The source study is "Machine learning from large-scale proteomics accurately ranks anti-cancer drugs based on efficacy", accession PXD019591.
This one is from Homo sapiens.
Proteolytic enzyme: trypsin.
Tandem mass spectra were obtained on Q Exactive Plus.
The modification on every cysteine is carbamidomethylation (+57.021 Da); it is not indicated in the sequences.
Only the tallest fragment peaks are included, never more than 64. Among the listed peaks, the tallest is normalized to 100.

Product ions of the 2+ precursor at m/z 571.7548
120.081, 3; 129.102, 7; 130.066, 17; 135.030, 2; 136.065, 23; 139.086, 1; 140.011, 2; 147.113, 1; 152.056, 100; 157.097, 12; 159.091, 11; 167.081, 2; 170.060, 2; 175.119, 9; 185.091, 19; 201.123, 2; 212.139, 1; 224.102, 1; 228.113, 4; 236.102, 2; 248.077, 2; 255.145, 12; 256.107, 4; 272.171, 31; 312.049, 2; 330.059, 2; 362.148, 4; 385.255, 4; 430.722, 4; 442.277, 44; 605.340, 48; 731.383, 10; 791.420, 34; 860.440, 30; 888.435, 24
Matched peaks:
157.097,a(2)
159.091,W immonium
167.081,b(2)-H2O
175.119,y(1)
185.091,b(2)
255.145,y(2)-NH3
272.171,y(2)
385.255,y(3)
430.722,y(7)-H3PO4²⁺
442.277,y(4)
605.340,y(5)
791.420,y(6)
860.440,y(7)-H3PO4
Suggested sequence: SPS[Phospho]WYGIPR [0.98]
PTMs: phosphorylation on S3; Molecular formula: C50H72N13O16P; Share of listed intensity explained: 55%; Protein's organism: Homo sapiens; Order taken from the database: S1-P2